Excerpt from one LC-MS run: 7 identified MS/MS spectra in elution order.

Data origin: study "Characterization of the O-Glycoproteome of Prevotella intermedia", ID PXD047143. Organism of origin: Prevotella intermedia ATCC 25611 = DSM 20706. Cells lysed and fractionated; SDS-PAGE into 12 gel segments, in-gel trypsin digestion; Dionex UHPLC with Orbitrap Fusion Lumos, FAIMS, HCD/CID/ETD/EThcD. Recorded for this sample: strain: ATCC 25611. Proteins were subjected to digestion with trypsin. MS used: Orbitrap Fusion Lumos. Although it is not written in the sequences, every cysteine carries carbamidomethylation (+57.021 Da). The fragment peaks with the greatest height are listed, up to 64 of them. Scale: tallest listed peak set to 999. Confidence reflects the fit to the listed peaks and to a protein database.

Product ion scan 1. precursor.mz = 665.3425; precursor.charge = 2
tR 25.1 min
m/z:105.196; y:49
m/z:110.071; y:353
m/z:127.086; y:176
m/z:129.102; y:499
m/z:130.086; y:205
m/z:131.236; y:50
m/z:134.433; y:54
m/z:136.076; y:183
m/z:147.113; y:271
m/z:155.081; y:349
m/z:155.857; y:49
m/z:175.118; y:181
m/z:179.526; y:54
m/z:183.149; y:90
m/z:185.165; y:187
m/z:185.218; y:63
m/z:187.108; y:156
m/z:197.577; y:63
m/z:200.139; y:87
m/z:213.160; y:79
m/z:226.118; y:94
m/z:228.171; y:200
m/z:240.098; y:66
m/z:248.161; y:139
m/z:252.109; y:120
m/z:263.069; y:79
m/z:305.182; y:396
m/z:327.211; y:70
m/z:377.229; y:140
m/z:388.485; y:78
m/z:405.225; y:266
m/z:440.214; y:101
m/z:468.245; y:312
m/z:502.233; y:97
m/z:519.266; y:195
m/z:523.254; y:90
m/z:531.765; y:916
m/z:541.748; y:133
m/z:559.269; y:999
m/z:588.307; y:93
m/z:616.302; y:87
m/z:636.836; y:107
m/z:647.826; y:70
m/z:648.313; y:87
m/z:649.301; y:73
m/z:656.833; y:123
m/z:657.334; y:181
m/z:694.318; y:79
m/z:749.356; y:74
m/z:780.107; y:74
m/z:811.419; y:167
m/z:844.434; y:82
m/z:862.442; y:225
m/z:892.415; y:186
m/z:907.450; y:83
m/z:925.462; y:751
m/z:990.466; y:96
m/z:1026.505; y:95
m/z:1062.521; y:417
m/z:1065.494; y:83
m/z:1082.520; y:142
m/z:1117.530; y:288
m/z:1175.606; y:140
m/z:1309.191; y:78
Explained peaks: imm. H at 110.071; a2 at 127.086; y1-H2O at 129.102; y1-NH3 at 130.086; imm. Y at 136.076; y1 at 147.113; b2 at 155.081; y2 at 248.161; int. HN at 252.109; y3 at 305.182; a4 at 377.229; b4 at 405.225; y4 at 468.245; b5 at 519.266; y9-NH3^2 at 523.254; y9^2 at 531.765; y10^2 at 588.307; y11^2 at 636.836; b6 at 648.313; parent-NH3^2 at 656.833; parent-NH3^2 iso1 at 657.334; b7 at 749.356; y7 at 811.419; b8-H2O at 844.434; b8 at 862.442; y8-H2O at 907.450; y8 at 925.462; y9 at 1062.521; b10-NH3 at 1065.494; b10 at 1082.520; y10 at 1175.606
First choice: GPLHNETIYGTK [99%]

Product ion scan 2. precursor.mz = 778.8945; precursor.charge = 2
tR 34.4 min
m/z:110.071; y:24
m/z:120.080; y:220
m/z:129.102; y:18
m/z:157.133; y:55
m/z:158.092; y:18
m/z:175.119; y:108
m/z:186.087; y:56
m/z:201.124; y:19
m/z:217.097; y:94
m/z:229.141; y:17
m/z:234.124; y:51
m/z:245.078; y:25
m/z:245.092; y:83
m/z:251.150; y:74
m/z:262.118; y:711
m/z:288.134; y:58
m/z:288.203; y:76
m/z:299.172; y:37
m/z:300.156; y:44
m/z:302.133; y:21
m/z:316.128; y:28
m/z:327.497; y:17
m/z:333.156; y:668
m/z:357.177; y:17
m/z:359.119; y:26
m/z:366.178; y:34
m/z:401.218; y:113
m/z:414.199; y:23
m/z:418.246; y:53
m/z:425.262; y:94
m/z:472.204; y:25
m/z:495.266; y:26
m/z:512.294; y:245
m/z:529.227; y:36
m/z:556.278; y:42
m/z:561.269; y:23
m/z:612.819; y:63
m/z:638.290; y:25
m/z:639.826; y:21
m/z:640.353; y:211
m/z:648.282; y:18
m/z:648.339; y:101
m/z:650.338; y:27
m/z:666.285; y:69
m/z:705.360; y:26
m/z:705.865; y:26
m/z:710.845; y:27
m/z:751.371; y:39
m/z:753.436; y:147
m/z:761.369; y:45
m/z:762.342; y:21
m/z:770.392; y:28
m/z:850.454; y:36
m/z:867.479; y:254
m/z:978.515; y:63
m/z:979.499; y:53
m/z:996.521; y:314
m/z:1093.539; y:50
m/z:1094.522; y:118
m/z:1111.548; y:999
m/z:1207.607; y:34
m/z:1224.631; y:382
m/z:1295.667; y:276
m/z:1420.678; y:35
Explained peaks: imm. H at 110.071; imm. F at 120.080; y1-NH3 at 158.092; y1 at 175.119; int. NA at 186.087; a2 at 234.124; int. DE at 245.078; b2-NH3 at 245.092; int. HL at 251.150; b2 at 262.118; y2 at 288.203; int. NAI at 299.172; int. AID at 300.156; b3-NH3 at 316.128; b3 at 333.156; int. ENL at 357.177; int. DEN at 359.119; int. NAID at 414.199; y3 at 425.262; int. IDEN at 472.204; y4-NH3 at 495.266; y4 at 512.294; y9^2 at 556.278; b5 at 561.269; y10^2 at 612.819; y11-NH3^2 at 639.826; y5 at 640.353; y11^2 at 648.339; y12^2 at 705.360; y12^2 iso1 at 705.865; y6 at 753.436; y7-NH3 at 850.454; y7 at 867.479; y8-H2O at 978.515; y8-NH3 at 979.499; y8 at 996.521; y9-H2O at 1093.539; y9-NH3 at 1094.522; y9 at 1111.548; y10-NH3 at 1207.607; y10 at 1224.631; y11 at 1295.667
First choice: FNAIDENLQSHLR [99%]

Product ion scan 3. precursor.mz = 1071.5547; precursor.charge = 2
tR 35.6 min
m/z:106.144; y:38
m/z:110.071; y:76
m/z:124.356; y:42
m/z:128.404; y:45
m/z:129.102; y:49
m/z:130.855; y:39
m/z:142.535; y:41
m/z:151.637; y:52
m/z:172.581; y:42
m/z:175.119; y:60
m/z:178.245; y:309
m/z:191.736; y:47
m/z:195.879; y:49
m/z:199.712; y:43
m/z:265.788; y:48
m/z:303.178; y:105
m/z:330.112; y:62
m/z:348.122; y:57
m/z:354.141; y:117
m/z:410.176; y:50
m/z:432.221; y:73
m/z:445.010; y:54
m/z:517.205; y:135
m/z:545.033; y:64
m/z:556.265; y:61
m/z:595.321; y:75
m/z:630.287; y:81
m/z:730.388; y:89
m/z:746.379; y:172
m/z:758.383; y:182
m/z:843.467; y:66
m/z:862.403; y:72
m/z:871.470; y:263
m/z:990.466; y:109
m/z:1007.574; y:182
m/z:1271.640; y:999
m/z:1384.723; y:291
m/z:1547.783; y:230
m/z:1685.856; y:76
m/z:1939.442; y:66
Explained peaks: imm. H at 110.071; y1 at 175.119; y2 at 303.178; int. SEH at 354.141; y3 at 432.221; int. SEHY at 517.205; b5 at 595.321; a6 at 730.388; b6 at 758.383; a7 at 843.467; y7 at 862.403; b7 at 871.470; y8 at 990.466; y11 at 1271.640; y12 at 1384.723; y13 at 1547.783
First choice: IKSEHYLPAIQMGIEEQR [90%]

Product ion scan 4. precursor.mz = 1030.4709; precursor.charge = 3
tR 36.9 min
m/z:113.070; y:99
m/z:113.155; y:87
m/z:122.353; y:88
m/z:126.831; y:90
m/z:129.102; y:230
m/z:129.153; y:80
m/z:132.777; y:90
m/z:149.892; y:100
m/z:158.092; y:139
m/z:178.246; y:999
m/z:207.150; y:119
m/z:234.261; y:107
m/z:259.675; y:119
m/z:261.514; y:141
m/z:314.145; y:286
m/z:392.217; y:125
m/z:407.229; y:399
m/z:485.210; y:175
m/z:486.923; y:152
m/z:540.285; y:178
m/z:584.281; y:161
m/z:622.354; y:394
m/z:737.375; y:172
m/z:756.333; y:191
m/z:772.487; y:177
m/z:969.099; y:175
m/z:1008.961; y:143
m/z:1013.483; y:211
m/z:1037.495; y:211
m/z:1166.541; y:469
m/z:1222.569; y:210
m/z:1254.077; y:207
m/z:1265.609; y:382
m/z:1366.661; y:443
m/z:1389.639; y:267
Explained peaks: y1-H2O at 129.102; a2 at 158.092; b3 at 314.145; y3 at 407.229; b5 at 485.210; b6 at 584.281; y5 at 622.354; y6 at 737.375; y16^2 at 1008.961; y8 at 1037.495; y9 at 1166.541; y10 at 1265.609; y11 at 1366.661
First choice: NAQGNVVM[Oxidation]DKFECDVTVENWDSKPYK [90%]

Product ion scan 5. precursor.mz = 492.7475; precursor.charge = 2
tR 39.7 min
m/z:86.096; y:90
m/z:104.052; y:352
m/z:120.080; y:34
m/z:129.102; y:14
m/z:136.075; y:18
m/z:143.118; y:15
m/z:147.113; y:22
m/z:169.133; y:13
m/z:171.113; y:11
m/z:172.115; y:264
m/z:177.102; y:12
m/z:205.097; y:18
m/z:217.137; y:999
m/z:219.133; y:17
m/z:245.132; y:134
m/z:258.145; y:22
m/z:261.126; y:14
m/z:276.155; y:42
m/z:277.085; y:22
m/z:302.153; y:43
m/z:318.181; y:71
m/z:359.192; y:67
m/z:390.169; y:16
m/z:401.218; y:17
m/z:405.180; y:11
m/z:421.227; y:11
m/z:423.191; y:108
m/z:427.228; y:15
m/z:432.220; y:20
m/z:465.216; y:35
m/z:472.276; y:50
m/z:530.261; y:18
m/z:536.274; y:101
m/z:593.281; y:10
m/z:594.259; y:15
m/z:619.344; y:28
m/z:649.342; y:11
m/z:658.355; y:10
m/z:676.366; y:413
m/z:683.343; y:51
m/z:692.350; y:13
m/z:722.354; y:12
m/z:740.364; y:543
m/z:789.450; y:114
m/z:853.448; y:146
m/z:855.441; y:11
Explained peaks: imm. L/I at 86.096; imm. M at 104.052; imm. F at 120.080; y1-H2O at 129.102; int. LG-CO at 143.118; y1 at 147.113; int. LG at 171.113; int. GF-CO at 177.102; int. GF at 205.097; a2 at 217.137; b2 at 245.132; y2-H2O at 258.145; int. LM[Oxidation] at 261.126; y2 at 276.155; int. M[Oxidation]E at 277.085; b3 at 302.153; int. LGF at 318.181; y3-CH4SO at 359.192; int. LM[Oxidation]E at 390.169; y3-H2O at 405.180; y3 at 423.191; y7^2 at 427.228; int. GFLM[Oxidation] at 465.216; y4-CH4SO at 472.276; y4 at 536.274; y5-CH4SO at 619.344; y6-CH4SO at 676.366; y5 at 683.343; y6-H2O at 722.354; y6 at 740.364; y7-CH4SO at 789.450; y7 at 853.448
First choice: MLGFLM[Oxidation]EK [99%]

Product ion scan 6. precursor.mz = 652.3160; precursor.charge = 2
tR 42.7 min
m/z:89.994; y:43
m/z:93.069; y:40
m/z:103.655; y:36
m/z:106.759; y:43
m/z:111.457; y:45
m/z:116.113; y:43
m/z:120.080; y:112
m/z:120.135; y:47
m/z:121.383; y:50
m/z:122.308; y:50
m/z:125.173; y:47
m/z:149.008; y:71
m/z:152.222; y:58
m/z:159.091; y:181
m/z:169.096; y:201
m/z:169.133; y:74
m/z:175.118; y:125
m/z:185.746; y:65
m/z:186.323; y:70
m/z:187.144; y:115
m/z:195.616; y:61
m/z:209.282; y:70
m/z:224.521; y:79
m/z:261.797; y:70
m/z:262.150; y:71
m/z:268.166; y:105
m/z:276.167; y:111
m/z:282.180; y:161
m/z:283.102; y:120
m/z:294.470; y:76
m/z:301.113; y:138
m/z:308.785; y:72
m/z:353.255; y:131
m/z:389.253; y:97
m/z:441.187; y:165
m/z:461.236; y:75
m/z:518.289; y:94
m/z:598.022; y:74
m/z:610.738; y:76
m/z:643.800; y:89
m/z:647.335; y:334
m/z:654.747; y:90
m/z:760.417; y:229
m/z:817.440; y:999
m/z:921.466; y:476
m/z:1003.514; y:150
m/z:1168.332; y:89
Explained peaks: imm. W at 159.091; y1 at 175.118; y2 at 276.167; b3-H2O at 283.102; b3 at 301.113; y3 at 389.253; y4 at 518.289; parent-NH3^2 at 643.800; y5 at 647.335; y6 at 760.417; y7 at 817.440; y8 at 1003.514
First choice: EGNWGLEELTR [99%]

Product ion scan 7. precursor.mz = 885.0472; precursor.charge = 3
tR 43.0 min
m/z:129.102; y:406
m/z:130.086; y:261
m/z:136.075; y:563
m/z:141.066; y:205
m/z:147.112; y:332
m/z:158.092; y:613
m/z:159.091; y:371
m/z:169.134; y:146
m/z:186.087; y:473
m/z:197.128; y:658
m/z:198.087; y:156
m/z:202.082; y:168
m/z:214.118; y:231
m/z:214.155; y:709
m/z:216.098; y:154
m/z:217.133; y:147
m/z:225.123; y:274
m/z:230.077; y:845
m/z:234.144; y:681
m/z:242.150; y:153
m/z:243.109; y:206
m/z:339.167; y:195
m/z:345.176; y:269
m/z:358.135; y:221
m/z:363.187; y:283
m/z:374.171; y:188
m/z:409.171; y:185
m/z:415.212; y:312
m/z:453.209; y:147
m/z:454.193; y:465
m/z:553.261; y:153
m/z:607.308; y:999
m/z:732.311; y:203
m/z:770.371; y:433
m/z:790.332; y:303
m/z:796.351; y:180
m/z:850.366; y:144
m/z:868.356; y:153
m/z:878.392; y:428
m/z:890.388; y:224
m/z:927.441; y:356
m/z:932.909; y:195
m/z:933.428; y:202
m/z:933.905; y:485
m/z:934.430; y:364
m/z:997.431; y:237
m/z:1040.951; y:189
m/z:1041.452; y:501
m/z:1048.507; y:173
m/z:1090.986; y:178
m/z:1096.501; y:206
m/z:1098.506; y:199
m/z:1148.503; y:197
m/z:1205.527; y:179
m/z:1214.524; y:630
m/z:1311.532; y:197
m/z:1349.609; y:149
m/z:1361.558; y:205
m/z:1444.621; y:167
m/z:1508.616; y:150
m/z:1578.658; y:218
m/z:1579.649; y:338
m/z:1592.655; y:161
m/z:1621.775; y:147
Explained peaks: y1-H2O at 129.102; y1-NH3 at 130.086; y1 at 147.112; a2 at 158.092; imm. W at 159.091; b2 at 186.087; b3 at 243.109; b4 at 358.135; y3 at 415.212; b8-NH3 at 868.356; y8 at 927.441; y19^2 at 1148.503; y11 at 1214.524; y12 at 1361.558; y13-CH4SO at 1444.621; y13 at 1508.616
First choice: NAGDWQNVIM[Oxidation]FM[Oxidation]GDDGNNNLHMK [90%]